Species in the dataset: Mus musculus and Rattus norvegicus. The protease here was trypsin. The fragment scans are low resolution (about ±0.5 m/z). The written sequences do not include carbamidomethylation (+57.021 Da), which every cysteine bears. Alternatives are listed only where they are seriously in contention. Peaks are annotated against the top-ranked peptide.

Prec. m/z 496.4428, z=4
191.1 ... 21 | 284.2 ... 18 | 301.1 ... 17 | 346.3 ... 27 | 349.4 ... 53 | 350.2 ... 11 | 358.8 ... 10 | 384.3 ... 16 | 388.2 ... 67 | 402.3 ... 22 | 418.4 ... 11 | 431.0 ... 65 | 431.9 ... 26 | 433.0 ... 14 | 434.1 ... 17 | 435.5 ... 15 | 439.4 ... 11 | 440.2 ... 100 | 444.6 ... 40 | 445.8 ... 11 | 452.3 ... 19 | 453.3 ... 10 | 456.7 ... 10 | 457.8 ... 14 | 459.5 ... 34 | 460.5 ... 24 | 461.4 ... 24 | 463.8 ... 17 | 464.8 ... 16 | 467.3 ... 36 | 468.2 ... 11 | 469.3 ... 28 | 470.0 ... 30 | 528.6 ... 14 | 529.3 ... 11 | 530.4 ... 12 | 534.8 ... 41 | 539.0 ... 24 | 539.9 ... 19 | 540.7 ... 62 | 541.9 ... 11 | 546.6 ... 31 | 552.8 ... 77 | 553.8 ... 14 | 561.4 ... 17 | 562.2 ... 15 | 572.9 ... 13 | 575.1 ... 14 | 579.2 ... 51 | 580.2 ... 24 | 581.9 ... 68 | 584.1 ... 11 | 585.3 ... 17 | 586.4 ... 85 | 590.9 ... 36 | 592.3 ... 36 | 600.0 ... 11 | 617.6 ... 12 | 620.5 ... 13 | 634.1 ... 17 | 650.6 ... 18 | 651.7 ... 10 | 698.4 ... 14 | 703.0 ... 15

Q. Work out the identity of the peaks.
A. y3 = 349.4, y5 = 579.2, y10²⁺ = 590.9, b3 = 346.3, b6²⁺ = 402.3, b7²⁺ = 431.0, b9²⁺ = 552.8, b11²⁺ = 703.0, y11³⁺ or y7²⁺ = 440.2, y3 isotope = 350.2, y5 isotope = 580.2

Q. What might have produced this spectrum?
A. (-17.03)-QPHCCHGDEYHTESSR [confident]